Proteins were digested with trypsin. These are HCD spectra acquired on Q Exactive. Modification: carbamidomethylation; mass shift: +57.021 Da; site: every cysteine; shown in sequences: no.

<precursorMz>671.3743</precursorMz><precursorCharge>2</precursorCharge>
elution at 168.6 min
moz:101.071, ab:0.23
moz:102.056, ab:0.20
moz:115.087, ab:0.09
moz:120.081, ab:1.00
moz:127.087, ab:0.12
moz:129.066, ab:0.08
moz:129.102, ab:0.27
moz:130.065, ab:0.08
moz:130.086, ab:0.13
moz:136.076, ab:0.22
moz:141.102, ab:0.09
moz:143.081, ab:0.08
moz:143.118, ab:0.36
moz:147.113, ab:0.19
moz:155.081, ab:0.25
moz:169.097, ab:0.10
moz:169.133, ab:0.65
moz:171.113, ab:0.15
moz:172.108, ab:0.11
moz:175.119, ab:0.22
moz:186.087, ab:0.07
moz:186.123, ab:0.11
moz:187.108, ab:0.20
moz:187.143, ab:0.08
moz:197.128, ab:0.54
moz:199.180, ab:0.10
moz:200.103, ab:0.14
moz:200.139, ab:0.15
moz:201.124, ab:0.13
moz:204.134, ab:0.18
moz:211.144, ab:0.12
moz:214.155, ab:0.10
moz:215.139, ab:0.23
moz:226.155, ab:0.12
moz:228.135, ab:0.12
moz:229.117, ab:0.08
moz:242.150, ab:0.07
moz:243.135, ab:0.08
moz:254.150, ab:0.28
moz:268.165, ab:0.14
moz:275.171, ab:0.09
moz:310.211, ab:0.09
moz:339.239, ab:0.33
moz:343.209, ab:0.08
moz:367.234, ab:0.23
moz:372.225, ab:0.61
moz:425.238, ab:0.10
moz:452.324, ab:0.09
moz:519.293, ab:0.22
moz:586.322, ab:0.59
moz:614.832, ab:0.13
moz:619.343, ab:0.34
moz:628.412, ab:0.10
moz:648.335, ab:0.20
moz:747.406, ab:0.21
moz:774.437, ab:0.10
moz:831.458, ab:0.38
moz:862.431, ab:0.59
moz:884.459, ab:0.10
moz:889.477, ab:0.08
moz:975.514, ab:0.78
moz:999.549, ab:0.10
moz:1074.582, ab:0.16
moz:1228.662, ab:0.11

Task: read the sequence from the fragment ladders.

Precursor m/z = 671.3743, charge = 2+, neutral mass = 1340.734 Da.

Starting from water plus a proton (19.018), the y series reads from the C-terminus:
y1 147.113: +128.095 = K
y2 204.134: +57.021 = G
y3 275.171: +71.037 = A
y4 372.225: +97.054 = P
y5 519.293: +147.068 = F
y6 648.335: +129.042 = E
y7 747.406: +99.071 = V
y8 862.431: +115.025 = D
y9 975.514: +113.083 = L/I
y10 1074.582: +99.068 = V
y12 1228.662: +154.080 = perhaps G + P (order unknown)
The last y ion falls 113.08 short of MH+, which corresponds to L/I

The b ions, taken from the N-terminus, build up from a proton (1.007):
b2 171.113: +170.106 = perhaps A + V, or G + L/I (order unknown)
b3 268.165: +97.052 = P
b4 367.234: +99.069 = V

b 171.113 plus y 1228.662 differs from the neutral mass plus two protons by 57.03 = G

Result: IGPVLDVEFPAGK, 1340.734 Da (calculated). The steps do not tell L from I, so the letters chosen there are not shown by the ladders.

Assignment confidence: 99%
Assigned peaks:
  147.113 y1
  204.134 y2
  275.171 y3
  372.225 y4
  519.293 y5
  648.335 y6
  747.406 y7
  862.431 y8
  975.514 y9
  1074.582 y10
  586.322 y11++
  1228.662 y12
  614.832 y12++
  171.113 b2
  268.165 b3
  367.234 b4
  129.102 y1-H2O
  130.086 y1-NH3
  186.123 y2-H2O
  187.108 y2-NH3
  143.118 a2
  339.239 a4
  101.071 internal AG-CO
  127.087 internal GP-CO
  129.066 internal AG
  141.102 internal PA-CO
  155.081 internal GP
  169.097 internal PA
  169.133 internal PV-CO
  197.128 internal PV
  201.124 internal LD-CO
  229.117 internal LD
  254.150 internal GPV
  310.211 internal PVL
  425.238 internal PVLD
  102.056 E immonium
  120.081 F immonium